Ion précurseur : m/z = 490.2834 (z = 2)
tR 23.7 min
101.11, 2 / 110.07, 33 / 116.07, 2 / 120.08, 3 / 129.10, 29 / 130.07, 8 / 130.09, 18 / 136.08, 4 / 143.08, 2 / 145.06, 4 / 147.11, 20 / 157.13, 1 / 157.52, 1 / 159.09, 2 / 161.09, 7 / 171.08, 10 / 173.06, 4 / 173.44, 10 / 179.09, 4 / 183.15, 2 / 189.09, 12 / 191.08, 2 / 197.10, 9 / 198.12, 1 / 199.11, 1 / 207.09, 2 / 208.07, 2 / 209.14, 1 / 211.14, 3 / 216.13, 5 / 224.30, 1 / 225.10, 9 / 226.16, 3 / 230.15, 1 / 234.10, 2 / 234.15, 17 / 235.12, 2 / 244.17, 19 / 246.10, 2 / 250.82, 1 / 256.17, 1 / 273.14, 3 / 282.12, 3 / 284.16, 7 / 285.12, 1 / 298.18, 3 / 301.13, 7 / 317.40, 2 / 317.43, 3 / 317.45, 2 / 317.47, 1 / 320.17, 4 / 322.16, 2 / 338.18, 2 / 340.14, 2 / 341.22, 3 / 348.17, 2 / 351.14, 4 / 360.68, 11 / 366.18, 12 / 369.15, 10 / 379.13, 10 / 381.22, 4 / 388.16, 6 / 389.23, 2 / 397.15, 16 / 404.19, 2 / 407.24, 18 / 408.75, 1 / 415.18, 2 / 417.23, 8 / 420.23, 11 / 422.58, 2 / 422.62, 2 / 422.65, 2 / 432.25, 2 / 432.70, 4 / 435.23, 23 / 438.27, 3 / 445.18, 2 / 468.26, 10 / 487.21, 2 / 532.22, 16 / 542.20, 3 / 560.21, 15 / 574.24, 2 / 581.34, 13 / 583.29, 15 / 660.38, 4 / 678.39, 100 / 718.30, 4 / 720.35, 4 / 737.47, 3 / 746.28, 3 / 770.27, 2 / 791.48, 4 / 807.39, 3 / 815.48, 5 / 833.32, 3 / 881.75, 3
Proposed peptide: STIPLSHPK
Posterior probability: 99%
Not ruled out: -
Chemical formula: C44H74N12O13
Theoretical neutral mass: 978.5498 Da
Precursor error: +2.5 ppm
Explained intensity: 49%
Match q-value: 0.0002
Species: Homo sapiens
Observed mass: 978.552 Da
Fragment annotation:
imm. K: 101.11
imm. H: 110.07
y(1)-18: 129.10
y(1)-17: 130.09
y(1): 147.11
a(2): 161.09
b(2)-18: 171.08
b(2): 189.09
y(2)-18: 226.16
y(2): 244.17
b(3)-18: 284.16
internal PLS: 298.18
internal LSH-18: 320.17
internal LSH: 338.18
y(3): 381.22
b(8)(2+): 417.23
internal PLSH: 435.23
y(4): 468.26
y(5): 581.34
y(6)-18: 660.38
y(6): 678.39
y(7): 791.48

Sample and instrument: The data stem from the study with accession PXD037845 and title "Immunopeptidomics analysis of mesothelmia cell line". The sample material stems from Homo sapiens. The spectra come from peptides that were not subjected to protease digestion. Instrument for these spectra: Orbitrap Fusion.